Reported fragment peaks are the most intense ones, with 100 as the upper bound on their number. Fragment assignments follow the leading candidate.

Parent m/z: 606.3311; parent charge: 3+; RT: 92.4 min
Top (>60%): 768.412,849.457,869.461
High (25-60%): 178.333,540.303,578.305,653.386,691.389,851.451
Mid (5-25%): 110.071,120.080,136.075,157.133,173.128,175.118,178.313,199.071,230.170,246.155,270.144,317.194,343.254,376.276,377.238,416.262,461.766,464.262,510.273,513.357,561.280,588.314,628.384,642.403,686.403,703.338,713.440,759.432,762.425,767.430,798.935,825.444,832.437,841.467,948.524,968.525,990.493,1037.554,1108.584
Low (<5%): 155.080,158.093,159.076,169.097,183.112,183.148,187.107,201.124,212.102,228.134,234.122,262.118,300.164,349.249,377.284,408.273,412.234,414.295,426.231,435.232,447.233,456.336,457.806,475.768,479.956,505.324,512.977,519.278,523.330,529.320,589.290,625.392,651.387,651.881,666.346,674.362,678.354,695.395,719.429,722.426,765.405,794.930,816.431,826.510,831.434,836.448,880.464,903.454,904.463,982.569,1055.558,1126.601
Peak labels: [(175.118, "y(1)"), (246.155, "y(2)"), (317.194, "y(3)"), (464.262, "y(4)"), (578.305, "y(5)"), (691.389, "y(6)"), (762.425, "y(7)"), (849.457, "y(8)"), (948.524, "y(9)"), (377.238, "b(1)"), (540.303, "b(2)"), (653.386, "b(3)"), (768.412, "b(4)"), (869.461, "b(5)"), (968.525, "b(6)"), (1055.558, "b(7)"), (1126.601, "b(8)"), (158.093, "y(1)-17"), (300.164, "y(3)-17"), (447.233, "y(4)-17"), (561.280, "y(5)-17"), (674.362, "y(6)-17"), (832.437, "y(8)-17"), (851.451, "b(5)-18"), (1037.554, "b(7)-18"), (1108.584, "b(8)-18"), (625.392, "a(3)"), (841.467, "a(5)"), (159.076, "int. SA"), (169.097, "int. VS-18"), (173.128, "int. TV-28"), (183.112, "int. TV-18"), (187.107, "int. VS"), (201.124, "int. TV"), (228.134, "int. LN"), (234.122, "int. NF-28"), (262.118, "int. NF"), (120.080, "F immonium"), (136.075, "Y immonium"), (230.170, "tag ion")]
Assignment: [TMT6plex]-FYLDTVSALNFAAR
Posterior probability: 99%
Other contenders: nothing close
Chemical formula: C82[13C]4H130N19[15N]O23 | Theoretical neutral mass: 1815.9722 Da | Error: -0.4 ppm | Matched intensity: 67% | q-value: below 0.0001 | Precursor neutral mass: 1815.971 Da | Order not shown by the fragments: none

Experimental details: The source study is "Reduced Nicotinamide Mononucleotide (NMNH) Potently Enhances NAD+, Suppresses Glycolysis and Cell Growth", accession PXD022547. The biological source of the sample is Homo sapiens. Recorded for this sample: material: cultured cells. Proteins were proteolysed with trypsin. For these measurements the instrument was Orbitrap Fusion Lumos and fragmentation was done by HCD.